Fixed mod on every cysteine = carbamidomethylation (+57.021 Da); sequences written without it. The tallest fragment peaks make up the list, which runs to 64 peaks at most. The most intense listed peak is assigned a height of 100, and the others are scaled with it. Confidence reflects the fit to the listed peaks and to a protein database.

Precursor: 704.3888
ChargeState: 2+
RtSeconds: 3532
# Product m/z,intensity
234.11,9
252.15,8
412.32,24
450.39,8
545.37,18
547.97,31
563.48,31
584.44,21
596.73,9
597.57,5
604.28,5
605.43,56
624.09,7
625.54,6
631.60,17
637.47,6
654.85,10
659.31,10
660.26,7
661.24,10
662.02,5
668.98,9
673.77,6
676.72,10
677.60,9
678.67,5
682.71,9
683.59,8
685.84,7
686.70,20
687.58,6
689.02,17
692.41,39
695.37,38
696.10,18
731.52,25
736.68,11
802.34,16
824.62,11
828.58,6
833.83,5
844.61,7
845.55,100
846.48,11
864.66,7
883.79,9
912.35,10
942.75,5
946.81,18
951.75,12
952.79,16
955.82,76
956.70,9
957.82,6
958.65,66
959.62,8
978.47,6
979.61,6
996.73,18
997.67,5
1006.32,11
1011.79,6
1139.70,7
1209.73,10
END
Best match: VVDK[Label:13C(6)15N(2)]INFGDGVAR[Label:13C(6)15N(4)] (0.99)
Modifications: a heavy SILAC label on K4 and a heavy SILAC label on R13; Molecular formula: C49[13C]12H100N12[15N]6O19; Calculated mass: 1406.7637 Da; Error: -0.5 ppm; Explained intensity: 47%; Taxon: Staphylococcus aureus; Observed mass: 1406.763 Da; Residues the ladder does not order: G8-D9, G10-R13
Fragment assignments: 412.32 y4+; 450.39 b4+; 547.97 y10++; 563.48 b5+; 584.44 y6+; 605.43 y11++; 695.37 precursor-H2O++; 731.52 y7+; 824.62 b7+; 828.58 y8-NH3+; 845.55 y8+; 846.48 y8+ iso1; 864.66 b8-NH3+; 958.65 y9+; 959.62 y9+ iso1; 996.73 b9+; 997.67 b9+ iso1; 1209.73 y11+

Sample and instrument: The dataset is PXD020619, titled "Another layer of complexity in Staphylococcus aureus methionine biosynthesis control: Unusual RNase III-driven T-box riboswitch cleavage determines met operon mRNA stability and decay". Taxon: Staphylococcus aureus subsp. aureus str. Newman. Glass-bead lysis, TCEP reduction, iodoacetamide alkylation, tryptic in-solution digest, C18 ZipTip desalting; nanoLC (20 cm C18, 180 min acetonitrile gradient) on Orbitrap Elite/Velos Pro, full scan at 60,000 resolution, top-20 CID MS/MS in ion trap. Peptides were generated by digestion with trypsin. MS/MS fragmentation: CID. Fragment masses are of low resolution, good to about 0.5 m/z.